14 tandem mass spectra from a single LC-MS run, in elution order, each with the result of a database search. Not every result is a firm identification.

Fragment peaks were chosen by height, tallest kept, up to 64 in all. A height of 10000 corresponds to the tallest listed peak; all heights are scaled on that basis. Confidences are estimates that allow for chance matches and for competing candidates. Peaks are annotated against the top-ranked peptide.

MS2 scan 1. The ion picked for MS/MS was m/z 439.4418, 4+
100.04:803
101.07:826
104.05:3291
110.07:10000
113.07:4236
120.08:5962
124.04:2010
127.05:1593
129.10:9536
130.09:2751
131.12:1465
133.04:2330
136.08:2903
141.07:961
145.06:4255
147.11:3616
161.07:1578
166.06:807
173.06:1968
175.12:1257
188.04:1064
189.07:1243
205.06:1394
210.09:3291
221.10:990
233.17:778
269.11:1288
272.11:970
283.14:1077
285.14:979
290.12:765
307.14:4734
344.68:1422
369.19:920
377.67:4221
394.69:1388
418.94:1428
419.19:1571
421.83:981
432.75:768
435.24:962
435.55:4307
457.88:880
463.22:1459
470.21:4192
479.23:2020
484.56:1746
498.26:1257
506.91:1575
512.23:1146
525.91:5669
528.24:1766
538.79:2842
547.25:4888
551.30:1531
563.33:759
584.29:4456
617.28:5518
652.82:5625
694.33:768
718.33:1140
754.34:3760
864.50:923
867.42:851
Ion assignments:
  104.05 imm M
  110.07 imm H
  120.08 imm F
  129.10 y1-18
  130.09 y1-17
  133.04 imm C(cam)
  136.08 imm Y
  145.06 a2
  147.11 y1
  173.06 b2
  205.06 int GM(+15.99)
  269.11 int MH
  285.14 int HF
  290.12 y2-17
  307.14 y2
  377.67 y5(2+)
  435.55 y10(3+)
  470.21 y3
  479.23 y11(3+)
  498.26 y7(2+)
  528.24 y12(3+)
  547.25 y13(3+)
  584.29 y9(2+)
  617.28 y4
  652.82 y10(2+)
  718.33 y11(2+)
  754.34 y5
  867.42 y6
Assignment: N(+0.98)GM(+15.99)MHGDKIHFYC(+57.02)K
Match confidence: 60%
Runners-up: N(+0.98)GMM(+15.99)HGDKIHFYC(+57.02)K 35%
Localization is not certain.

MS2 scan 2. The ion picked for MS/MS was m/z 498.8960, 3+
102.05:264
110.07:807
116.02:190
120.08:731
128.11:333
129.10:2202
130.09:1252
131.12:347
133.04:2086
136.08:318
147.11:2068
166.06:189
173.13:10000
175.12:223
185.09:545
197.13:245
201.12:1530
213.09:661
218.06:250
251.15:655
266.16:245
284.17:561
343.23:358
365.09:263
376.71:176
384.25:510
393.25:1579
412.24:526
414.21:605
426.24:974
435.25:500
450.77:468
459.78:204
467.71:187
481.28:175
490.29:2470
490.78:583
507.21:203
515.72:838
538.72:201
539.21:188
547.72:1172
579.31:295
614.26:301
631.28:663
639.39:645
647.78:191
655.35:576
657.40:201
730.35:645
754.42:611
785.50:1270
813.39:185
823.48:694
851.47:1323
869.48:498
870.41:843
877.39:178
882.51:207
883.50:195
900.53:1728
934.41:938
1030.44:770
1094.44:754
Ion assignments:
  102.05 imm E
  110.07 imm H
  129.10 y1-18
  130.09 y1-17
  133.04 imm C(cam)
  147.11 y1
  173.13 a2
  201.12 b2
  218.06 int C(+57.02)G
  266.16 y2-18
  284.17 y2
  365.09 int C(+57.02)GM(+15.99)
  467.71 y7(2+)
  515.72 y8-64(2+)
  538.72 y8-18(2+)
  539.21 y8-17(2+)
  547.72 y8(2+)
  614.26 y4-17
  631.28 y4
  647.78 y10(2+)
  730.35 y5
  813.39 y6-64
  870.41 y7-64
  877.39 y6
  934.41 y7
  1030.44 y8-64
  1094.44 y8
Assignment: SLSLC(+57.02)GM(+15.99)VW(+31.99)EHK
Match confidence: 90%
Runners-up: -

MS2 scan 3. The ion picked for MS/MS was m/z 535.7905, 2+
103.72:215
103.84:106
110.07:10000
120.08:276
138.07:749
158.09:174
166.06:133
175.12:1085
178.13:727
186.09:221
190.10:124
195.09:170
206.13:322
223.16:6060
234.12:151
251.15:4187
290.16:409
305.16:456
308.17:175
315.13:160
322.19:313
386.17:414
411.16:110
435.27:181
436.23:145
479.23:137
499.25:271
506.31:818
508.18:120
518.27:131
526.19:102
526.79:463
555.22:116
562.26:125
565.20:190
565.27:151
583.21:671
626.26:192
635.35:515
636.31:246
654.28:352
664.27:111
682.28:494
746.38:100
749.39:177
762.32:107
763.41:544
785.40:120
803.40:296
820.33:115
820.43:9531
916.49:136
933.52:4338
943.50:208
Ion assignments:
  110.07 imm H
  120.08 imm F
  158.09 y1-17
  175.12 y1
  186.09 int GQ
  223.16 a2
  251.15 b2
  290.16 b3-18
  305.16 y2-17
  308.17 b3
  315.13 int GQE
  322.19 y2
  386.17 int GQEA
  435.27 y3
  436.23 b4
  506.31 y4
  526.79 precursor-18(2+)
  565.27 b5
  635.35 y5
  636.31 b6
  746.38 y6-17
  749.39 b7
  763.41 y6
  803.40 y7-17
  820.43 y7
  916.49 y8-17
  933.52 y8
Assignment: HLGQEAIFR
Match confidence: 99%
Runners-up: -

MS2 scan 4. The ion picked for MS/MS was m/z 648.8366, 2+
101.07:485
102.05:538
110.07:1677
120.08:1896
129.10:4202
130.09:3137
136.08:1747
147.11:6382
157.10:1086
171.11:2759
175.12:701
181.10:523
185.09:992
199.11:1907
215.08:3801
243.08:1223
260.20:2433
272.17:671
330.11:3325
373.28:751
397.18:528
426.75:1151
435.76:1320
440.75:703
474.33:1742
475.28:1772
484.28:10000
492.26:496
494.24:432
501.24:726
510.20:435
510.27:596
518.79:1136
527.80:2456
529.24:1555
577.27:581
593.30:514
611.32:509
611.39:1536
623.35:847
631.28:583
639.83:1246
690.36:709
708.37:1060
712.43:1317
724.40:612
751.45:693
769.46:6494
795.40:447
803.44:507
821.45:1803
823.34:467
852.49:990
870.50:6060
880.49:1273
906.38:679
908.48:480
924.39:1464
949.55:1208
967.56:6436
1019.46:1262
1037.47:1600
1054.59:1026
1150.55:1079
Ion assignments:
  110.07 imm H
  129.10 y1-18
  130.09 y1-17
  147.11 y1
  157.10 int SP-28
  171.11 int PT-28
  181.10 int PT-18
  185.09 int SP
  199.11 int PT
  215.08 a2
  243.08 b2
  260.20 y2
  330.11 b3
  373.28 y3
  397.18 int TGTH
  426.75 y8-18(2+)
  435.76 y8(2+)
  474.33 y4
  475.28 y9-18(2+)
  484.28 y9(2+)
  494.24 int PTGTH
  510.20 b5-18
  518.79 y10-18(2+)
  527.80 y10(2+)
  611.39 y5
  639.83 precursor-18(2+)
  712.43 y6
  751.45 y7-18
  769.46 y7
  823.34 b8
  852.49 y8-18
  870.50 y8
  906.38 b9-18
  924.39 b9
  949.55 y9-18
  967.56 y9
  1019.46 b10-18
  1037.47 b10
  1054.59 y10
  1150.55 b11
Assignment: C(+39.99)VSPTGTHTLLK
Match confidence: 75%
Runners-up: -

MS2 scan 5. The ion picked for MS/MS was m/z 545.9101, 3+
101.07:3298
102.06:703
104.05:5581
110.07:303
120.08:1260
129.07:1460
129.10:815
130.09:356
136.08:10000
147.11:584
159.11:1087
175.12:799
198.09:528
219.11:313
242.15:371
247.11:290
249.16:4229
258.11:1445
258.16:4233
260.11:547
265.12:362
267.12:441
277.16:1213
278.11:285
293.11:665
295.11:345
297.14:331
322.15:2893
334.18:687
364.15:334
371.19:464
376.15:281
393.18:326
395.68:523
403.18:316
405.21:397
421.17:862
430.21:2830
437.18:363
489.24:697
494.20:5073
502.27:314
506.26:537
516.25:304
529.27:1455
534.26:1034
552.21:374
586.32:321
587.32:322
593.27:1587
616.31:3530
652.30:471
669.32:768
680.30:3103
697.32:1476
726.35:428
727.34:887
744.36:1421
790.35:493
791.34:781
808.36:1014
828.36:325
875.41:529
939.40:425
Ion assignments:
  101.07 imm Q
  102.06 imm E
  104.05 imm M
  129.07 int GA
  136.08 imm Y
  175.12 y1
  242.15 int LGA
  249.16 a2
  258.11 int GAE
  258.16 y2-64
  260.11 int MQ
  265.12 int EY-28
  267.12 int YM-28
  277.16 b2
  293.11 int EY
  295.11 int YM
  297.14 y5(2+)
  322.15 y2
  334.18 b3
  364.15 int AEY
  371.19 int LGAE
  395.68 y7-18(2+)
  405.21 b4
  421.17 int GAEY
  430.21 y4-64
  437.18 y3
  494.20 y4
  506.26 a5
  516.25 b5-18
  529.27 y5-64
  534.26 b5
  552.21 int EYMQ
  593.27 y5
  616.31 y6-64
  669.32 a6
  680.30 y6
  697.32 b6
  744.36 y7-64
  790.35 y7-18
  791.34 y7-17
  808.36 y7
  828.36 b7
  875.41 y8-64
  939.40 y8
Assignment: YLGAEYMQSVGN(+0.98)M(+15.99)R
Match confidence: 99%
Runners-up: -

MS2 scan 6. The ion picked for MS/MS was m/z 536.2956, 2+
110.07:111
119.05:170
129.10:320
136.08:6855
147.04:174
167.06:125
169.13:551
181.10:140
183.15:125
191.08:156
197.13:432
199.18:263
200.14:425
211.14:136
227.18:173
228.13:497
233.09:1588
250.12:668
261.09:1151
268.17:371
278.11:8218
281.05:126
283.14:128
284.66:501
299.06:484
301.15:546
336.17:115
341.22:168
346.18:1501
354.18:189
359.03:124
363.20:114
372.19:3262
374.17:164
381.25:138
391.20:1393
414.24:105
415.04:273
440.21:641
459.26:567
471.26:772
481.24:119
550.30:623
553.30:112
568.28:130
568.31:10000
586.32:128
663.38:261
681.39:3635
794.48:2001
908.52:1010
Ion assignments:
  129.10 y1-18
  136.08 imm Y
  169.13 int PV-28
  183.15 int LP-28
  197.13 int PV
  199.18 int IL-28
  200.14 int NI-28
  211.14 int LP
  227.18 int IL
  228.13 int NI
  250.12 a2
  261.09 b2-17
  268.17 int PVA
  278.11 b2
  283.14 y3-18
  284.66 y6(2+)
  301.15 y3
  341.22 int NIL
  354.18 y4-18
  363.20 a3
  372.19 y4
  374.17 b3-17
  381.25 int LPVA
  391.20 b3
  471.26 y5
  550.30 y6-18
  568.31 y6
  663.38 y7-18
  681.39 y7
  794.48 y8
  908.52 y9
Assignment: YNILPVAD(-18.01)GK
Match confidence: 90%
Runners-up: -

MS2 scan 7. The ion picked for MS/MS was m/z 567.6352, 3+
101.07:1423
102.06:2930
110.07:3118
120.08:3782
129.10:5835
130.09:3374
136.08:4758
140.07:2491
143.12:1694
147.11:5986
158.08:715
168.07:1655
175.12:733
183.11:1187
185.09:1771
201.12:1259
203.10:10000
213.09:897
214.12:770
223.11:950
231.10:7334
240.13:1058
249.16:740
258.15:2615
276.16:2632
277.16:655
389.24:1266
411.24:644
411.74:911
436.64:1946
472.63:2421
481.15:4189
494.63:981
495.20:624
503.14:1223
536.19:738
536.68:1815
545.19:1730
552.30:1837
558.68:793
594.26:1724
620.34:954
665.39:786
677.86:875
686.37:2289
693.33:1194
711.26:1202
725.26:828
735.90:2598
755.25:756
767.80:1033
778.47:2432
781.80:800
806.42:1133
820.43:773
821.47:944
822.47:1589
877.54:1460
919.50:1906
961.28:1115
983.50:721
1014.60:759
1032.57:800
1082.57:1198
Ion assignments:
  102.06 imm E
  110.07 imm H
  129.10 y1-18
  130.09 y1-17
  136.08 imm Y
  147.11 y1
  203.10 a2
  213.09 b2-18
  214.12 int VN
  231.10 b2
  249.16 int IY-28
  258.15 y2-18
  276.16 y2
  277.16 int IY
  389.24 y3
  495.20 int NT(+27.99)NH
  552.30 y4
  620.34 y10-18(2+)
  665.39 y5
  677.86 y11-17(2+)
  686.37 y11(2+)
  735.90 y12(2+)
  778.47 y6
  877.54 y7
  1014.60 y8
Assignment: TEVNT(+27.99)NHVLIYIEK
Match confidence: 85%
Runners-up: -

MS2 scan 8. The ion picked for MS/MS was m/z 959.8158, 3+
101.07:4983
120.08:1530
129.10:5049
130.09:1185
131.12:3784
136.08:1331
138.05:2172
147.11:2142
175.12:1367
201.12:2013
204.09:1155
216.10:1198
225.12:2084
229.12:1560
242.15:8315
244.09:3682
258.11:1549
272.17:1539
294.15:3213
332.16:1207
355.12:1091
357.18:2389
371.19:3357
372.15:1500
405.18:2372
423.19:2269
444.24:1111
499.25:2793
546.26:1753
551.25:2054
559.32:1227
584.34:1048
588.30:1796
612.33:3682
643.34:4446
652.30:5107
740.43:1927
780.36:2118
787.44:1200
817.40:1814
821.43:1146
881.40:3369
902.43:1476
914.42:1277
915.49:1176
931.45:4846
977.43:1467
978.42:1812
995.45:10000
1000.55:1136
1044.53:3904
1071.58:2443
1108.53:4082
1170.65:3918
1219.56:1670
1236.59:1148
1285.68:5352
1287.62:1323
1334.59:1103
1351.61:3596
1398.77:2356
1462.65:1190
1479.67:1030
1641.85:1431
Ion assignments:
  101.07 imm Q
  129.10 y1-18
  130.09 y1-17
  136.08 imm Y
  147.11 y1
  201.12 int DL-28
  216.10 int NT
  225.12 b2-17
  229.12 int DL
  242.15 b2
  244.09 int QD
  258.11 int QE
  294.15 y2
  332.16 int PYA
  357.18 int DLQ
  371.19 b3
  372.15 int QDQ
  405.18 y3-18
  423.19 y3
  499.25 b4
  546.26 y9-17(2+)
  551.25 y4
  584.34 a5
  588.30 y5-64
  612.33 b5
  643.34 b11(2+)
  652.30 y5
  740.43 b6
  780.36 y6
  817.40 y7-64
  821.43 b14(2+)
  881.40 y7
  931.45 y8-64
  977.43 y8-18
  978.42 y8-17
  995.45 y8
  1000.55 b8
  1044.53 y9-64
  1071.58 b9
  1108.53 y9
  1170.65 b10
  1219.56 y10-17
  1236.59 y10
  1285.68 b11
  1287.62 y11-64
  1334.59 y11-17
  1351.61 y11
  1398.77 b12
  1462.65 y12-17
  1479.67 y12
  1641.85 b14
Assignment: LQEQLKPYAVDLQDQINTQTQEM(+15.99)K
Match confidence: 75%
Runners-up: -

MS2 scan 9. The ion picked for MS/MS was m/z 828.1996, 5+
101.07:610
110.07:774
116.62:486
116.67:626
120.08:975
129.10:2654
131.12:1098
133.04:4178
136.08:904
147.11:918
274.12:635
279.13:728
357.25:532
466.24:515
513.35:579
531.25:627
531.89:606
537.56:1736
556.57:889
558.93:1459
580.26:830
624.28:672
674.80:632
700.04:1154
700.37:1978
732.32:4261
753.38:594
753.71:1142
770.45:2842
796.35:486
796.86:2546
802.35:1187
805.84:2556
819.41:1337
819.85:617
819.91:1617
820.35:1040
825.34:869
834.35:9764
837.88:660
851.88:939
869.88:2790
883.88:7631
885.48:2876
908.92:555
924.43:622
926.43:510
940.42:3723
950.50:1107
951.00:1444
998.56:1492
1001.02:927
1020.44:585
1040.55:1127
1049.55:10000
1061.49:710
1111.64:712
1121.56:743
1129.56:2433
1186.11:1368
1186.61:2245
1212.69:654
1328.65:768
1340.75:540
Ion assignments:
  101.07 imm Q
  110.07 imm H
  129.10 y1-18
  133.04 imm C(cam)
  147.11 y1
  274.12 int C(+57.02)L
  357.25 y3
  466.24 b4
  513.35 y4
  531.25 b10(2+)
  537.56 b15(3+)
  556.57 b16(3+)
  624.28 b12(2+)
  674.80 b13(2+)
  700.04 y18(3+)
  700.37 y18(3+)+i
  732.32 b14(2+)
  753.38 y19(3+)
  753.71 y19(3+)+i
  770.45 y6
  805.84 b15(2+)
  825.34 b16-18(2+)
  834.35 b16(2+)
  883.88 b17(2+)
  885.48 y7
  924.43 b9
  940.42 b18(2+)
  950.50 y16(2+)
  951.00 y16(2+)+i
  998.56 y8
  1001.02 y17(2+)
  1020.44 b19(2+)
  1040.55 y18-18(2+)
  1049.55 y18(2+)
  1061.49 b10
  1111.64 y9
  1129.56 y19(2+)
  1186.11 y20(2+)
  1186.61 y20(2+)+i
  1212.69 y10
  1340.75 y11
Assignment: RPPDAGGC(+57.02)LHADTDM(+15.99)GVLC(+57.02)PTGC(+57.02)TLQQTLLN(+0.98)QERPIK
Match confidence: 99%
Runners-up: -

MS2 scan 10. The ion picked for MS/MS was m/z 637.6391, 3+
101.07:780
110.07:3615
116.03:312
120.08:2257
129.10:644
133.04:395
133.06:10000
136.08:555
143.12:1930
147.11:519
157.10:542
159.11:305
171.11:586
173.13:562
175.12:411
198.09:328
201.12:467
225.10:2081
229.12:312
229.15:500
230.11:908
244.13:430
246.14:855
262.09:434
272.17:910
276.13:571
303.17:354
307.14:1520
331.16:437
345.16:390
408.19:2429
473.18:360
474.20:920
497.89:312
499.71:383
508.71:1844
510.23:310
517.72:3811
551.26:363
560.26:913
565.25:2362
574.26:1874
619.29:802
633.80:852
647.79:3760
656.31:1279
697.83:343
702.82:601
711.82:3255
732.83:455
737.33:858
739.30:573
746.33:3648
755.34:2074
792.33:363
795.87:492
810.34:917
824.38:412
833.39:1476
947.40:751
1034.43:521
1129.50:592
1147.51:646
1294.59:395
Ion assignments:
  101.07 imm Q
  110.07 imm H
  116.03 y1-17
  120.08 imm F
  129.10 int VG-28
  133.06 y1
  143.12 int LG-28
  157.10 int VG
  171.11 int LG
  173.13 int SL-28
  201.12 int SL
  225.10 b2
  229.12 y2-17
  244.13 int SVG
  246.14 y2
  276.13 int FQ
  303.17 y3
  474.20 b9(2+)
  508.71 b10-18(2+)
  510.23 b5
  517.72 b10(2+)
  565.25 b11-18(2+)
  574.26 b11(2+)
  647.79 b12(2+)
  702.82 b13-18(2+)
  711.82 b13(2+)
  739.30 b7
  746.33 b14-18(2+)
  755.34 b14(2+)
  792.33 b8-18
  795.87 b15-18(2+)
  810.34 b8
  824.38 b16-18(2+)
  833.39 b16(2+)
  947.40 b9
  1034.43 b10
  1129.50 b11-18
  1147.51 b11
  1294.59 b12
Assignment: HSLGDNDAHSIFQSVGIN
Match confidence: 99%
Runners-up: -

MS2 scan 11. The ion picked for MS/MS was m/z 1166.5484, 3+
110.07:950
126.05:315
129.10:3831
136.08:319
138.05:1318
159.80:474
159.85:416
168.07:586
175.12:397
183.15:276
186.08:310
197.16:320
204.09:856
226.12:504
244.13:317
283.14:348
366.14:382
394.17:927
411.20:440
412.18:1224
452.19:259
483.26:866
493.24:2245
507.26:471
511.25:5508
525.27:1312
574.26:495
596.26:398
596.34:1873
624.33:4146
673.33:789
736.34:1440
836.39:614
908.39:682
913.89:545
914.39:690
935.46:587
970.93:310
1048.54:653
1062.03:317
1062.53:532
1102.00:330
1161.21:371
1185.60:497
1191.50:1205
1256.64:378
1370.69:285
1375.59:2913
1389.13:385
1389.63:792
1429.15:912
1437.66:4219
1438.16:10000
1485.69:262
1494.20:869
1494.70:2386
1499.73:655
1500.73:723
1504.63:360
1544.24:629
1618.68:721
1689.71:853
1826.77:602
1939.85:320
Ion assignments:
  110.07 imm H
  136.08 imm Y
  175.12 y1
  244.13 int DK
  283.14 int PGQ
  394.17 b4-18
  411.20 int PGQQ
  412.18 b4
  452.19 int HANE
  483.26 a5
  493.24 b5-18
  511.25 b5
  574.26 int PGQQY
  596.26 y11(2+)
  596.34 a6
  624.33 b6
  673.33 int PGQQYV
  736.34 y6
  908.39 y8
  913.89 y17(2+)
  914.39 y17(2+)+i
  1062.03 b19(2+)
  1062.53 b19(2+)+i
  1191.50 y11
  1375.59 y13
  1389.13 y25(2+)
  1389.63 y25(2+)+i
  1429.15 y26-17(2+)
  1437.66 y26(2+)
  1438.16 y26(2+)+i
  1485.69 y27-17(2+)
  1494.20 y27(2+)
  1494.70 y27(2+)+i
  1504.63 y14
  1618.68 y15
  1689.71 y16
  1826.77 y17
  1939.85 y18
Assignment: AD(-18.01)DKVLPGQQYVYVLHANEPSPGEGDSNC(+57.02)VTR
Match confidence: 20%
Runners-up: ADD(-18.01)KVLPGQQYVYVLHANEPSPGEGDSNC(+57.02)VTR 20%
Localization is not certain.

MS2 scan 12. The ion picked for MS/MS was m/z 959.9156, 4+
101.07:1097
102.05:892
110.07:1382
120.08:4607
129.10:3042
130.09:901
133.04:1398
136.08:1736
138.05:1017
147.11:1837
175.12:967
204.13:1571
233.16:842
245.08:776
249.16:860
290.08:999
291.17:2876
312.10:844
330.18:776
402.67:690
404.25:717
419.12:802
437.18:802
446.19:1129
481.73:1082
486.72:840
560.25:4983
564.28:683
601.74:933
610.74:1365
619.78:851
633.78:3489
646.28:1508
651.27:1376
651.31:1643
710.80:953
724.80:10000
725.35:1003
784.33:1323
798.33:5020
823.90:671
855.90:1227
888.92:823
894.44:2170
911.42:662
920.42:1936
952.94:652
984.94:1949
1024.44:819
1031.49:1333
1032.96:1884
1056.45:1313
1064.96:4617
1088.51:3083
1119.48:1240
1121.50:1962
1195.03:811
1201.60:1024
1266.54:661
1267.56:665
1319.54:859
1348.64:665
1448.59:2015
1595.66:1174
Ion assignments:
  102.05 imm E
  110.07 imm H
  120.08 imm F
  129.10 y1-18
  130.09 y1-17
  133.04 imm C(cam)
  136.08 imm Y
  147.11 y1
  204.13 y2
  290.08 int C(+57.02)E
  291.17 y3
  312.10 b3-18
  404.25 y4
  419.12 int C(+57.02)EE
  564.28 y5
  601.74 b11-18(2+)
  610.74 b11(2+)
  651.27 b12-18(2+)
  651.31 y6
  724.80 b13(2+)
  725.35 y14(2+)
  798.33 b14(2+)
  823.90 y16-64(2+)
  855.90 y16(2+)
  894.44 y9
  911.42 y17-18(2+)
  920.42 y17(2+)
  952.94 y18-64(2+)
  984.94 y18(2+)
  1031.49 y10
  1032.96 y19-64(2+)
  1056.45 y19-17(2+)
  1064.96 y19(2+)
  1088.51 y11
  1121.50 y20(2+)
  1195.03 y21(2+)
  1201.60 y12
  1319.54 b12
  1348.64 y13
  1448.59 b13
  1595.66 b14
Assignment: C(+39.99)SVPPYHHGDSVEFIC(+57.02)EENFTM(+15.99)IGHGSVSC(+57.02)ISGK
Match confidence: 70%
Runners-up: -

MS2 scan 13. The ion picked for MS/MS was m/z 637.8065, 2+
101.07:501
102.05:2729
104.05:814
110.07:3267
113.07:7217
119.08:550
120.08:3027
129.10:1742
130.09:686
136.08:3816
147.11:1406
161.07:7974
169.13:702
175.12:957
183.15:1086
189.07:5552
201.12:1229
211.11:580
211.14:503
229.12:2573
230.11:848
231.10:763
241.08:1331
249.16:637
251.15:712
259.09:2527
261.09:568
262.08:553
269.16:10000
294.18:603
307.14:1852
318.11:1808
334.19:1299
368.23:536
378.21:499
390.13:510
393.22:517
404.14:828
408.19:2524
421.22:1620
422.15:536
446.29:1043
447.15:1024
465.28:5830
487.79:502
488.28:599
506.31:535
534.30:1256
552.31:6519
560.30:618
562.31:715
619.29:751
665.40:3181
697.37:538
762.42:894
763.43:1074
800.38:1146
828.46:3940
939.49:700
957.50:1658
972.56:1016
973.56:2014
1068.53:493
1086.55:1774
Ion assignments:
  102.05 imm E
  104.05 imm M
  110.07 imm H
  136.08 imm Y
  161.07 a2
  189.07 b2
  201.12 int LS
  231.10 int EE-28
  241.08 int EE-18
  251.15 y2-18
  259.09 int EE
  261.09 int ME
  269.16 y2
  318.11 b3
  334.19 int PVH
  368.23 y3
  390.13 int MEE
  404.14 int EEY-18
  421.22 int SPVH
  422.15 int EEY
  447.15 b4
  465.28 y4
  534.30 y5-18
  552.31 y5
  665.40 y6
  828.46 y7
  939.49 y8-18
  957.50 y8
  1068.53 y9-18
  1086.55 y9
Assignment: GMEEYLSPVHL
Match confidence: 99%
Runners-up: -

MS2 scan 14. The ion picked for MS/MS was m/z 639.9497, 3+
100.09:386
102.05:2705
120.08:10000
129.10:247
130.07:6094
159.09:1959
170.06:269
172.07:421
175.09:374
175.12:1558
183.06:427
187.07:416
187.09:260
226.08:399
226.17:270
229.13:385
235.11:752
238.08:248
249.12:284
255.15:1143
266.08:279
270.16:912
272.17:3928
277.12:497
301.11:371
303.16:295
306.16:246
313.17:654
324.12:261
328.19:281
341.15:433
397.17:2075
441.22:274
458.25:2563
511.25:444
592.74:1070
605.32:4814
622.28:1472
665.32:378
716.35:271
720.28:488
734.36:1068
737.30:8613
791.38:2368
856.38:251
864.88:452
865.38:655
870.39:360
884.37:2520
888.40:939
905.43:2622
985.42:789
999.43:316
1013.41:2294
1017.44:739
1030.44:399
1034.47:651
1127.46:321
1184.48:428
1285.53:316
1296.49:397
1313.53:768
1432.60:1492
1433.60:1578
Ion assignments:
  102.05 imm E
  120.08 imm F
  159.09 imm W
  172.07 int NG
  175.12 y1
  187.07 int GE
  249.12 int FE-28
  255.15 y2-17
  272.17 y2
  277.12 int FE
  301.11 int ENG
  303.16 y4(2+)
  341.15 int PQD
  397.17 b3
  441.22 y3-17
  458.25 y3
  592.74 b10(2+)
  605.32 y4
  622.28 b5
  716.35 y5-18
  720.28 b6-17
  734.36 y5
  737.30 b6
  791.38 y6
  856.38 a7
  884.37 b7
  888.40 y7-17
  905.43 y7
  985.42 a8
  1013.41 b8
  1017.44 y8-17
  1034.47 y8
  1127.46 b9
  1184.48 b10
  1285.53 a11
  1296.49 b11-17
  1313.53 b11
Assignment: C(+39.99)PRPQDFENGEFWPR
Match confidence: 70%
Runners-up: -

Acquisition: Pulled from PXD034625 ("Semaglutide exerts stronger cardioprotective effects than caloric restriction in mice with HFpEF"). Organism of origin: Mus musculus. Conditions of this sample: material: blood plasma. The protease used was trypsin. Peptides were fragmented with HCD.